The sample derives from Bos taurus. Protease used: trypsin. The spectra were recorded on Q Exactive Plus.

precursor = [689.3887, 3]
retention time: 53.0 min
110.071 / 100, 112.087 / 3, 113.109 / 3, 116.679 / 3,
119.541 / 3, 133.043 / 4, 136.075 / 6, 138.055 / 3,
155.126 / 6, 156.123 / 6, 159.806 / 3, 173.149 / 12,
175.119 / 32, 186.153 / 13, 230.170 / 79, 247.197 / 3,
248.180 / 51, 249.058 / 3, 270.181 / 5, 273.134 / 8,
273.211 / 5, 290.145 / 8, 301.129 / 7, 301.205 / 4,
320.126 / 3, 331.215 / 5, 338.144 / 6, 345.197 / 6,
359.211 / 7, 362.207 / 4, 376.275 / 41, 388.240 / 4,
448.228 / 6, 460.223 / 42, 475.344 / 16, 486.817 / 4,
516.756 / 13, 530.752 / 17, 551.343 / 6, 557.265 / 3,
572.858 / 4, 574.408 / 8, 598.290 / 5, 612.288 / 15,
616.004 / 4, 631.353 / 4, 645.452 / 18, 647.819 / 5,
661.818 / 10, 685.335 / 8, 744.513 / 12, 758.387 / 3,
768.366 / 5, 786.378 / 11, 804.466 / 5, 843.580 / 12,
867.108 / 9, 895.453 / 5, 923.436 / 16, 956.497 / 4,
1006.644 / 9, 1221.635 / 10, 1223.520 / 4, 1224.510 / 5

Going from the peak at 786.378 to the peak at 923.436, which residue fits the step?
That is a gap of 137.058, so it matches histidine (H) (residue mass 137.059).

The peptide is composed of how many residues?
It has 14 residues.

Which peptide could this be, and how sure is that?
(+229.16)-DDPQTHHYVVAVVK(+229.16)
Probability: 99%

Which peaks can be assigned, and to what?
110.071 = immonium H, 136.075 = immonium Y, 230.170 = whole tag, 270.181 = int VVA, 273.134 = int HY-CO, 301.129 = int HY, 345.197 = b1, 362.207 = int YVV, 376.275 = y1, 460.223 = b2, 475.344 = y2, 530.752 = b7^2+, 574.408 = y3, 612.288 = b8^2+, 645.452 = y4, 661.818 = b9^2+, 685.335 = b4, 744.513 = y5, 758.387 = a5, 768.366 = b5-H2O, 786.378 = b5, 843.580 = y6, 923.436 = b6, 1006.644 = y7

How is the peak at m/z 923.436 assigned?
The signal at m/z 923.436 is annotated b6: the first 6 residues (DDPQTH), charge 1+.